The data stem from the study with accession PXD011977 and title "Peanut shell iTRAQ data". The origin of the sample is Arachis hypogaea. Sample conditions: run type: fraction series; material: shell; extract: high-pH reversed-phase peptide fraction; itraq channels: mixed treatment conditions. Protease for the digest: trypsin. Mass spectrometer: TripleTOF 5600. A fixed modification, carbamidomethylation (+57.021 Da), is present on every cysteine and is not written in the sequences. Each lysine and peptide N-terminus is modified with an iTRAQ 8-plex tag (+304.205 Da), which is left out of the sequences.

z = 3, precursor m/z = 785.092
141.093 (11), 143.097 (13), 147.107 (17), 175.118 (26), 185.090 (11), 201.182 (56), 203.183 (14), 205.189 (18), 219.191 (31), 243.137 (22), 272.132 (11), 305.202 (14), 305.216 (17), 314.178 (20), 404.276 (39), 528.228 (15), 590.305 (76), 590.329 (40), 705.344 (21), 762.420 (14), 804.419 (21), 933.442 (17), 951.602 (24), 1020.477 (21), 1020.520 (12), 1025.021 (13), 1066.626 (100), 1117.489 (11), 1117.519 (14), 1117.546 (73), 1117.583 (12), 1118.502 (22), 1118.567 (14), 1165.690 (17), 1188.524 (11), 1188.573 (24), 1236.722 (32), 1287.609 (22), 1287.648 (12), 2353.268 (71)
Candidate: VKDDVAPSEVDAMVNR (confident)
Calculated monoisotopic mass: 2352.2569 Da | Intensity explained: 54% | Bonds covered: 11 of 15 | Stretches of unproven order: K2-D3, A12-N15
Peak identities: 175.118 = y1, 185.090 = internal-PS, 272.132 = y2-NH3, 404.276 = b1, 528.228 = internal-PSEVD, 590.305 = y5, 705.344 = y6, 804.419 = y7, 933.442 = y8, 951.602 = b3, 1020.477 = y9, 1066.626 = b4, 1117.519 = y10, 1165.690 = b5, 1188.573 = y11, 1236.722 = b6, 1287.648 = y12, 2353.268 = precursor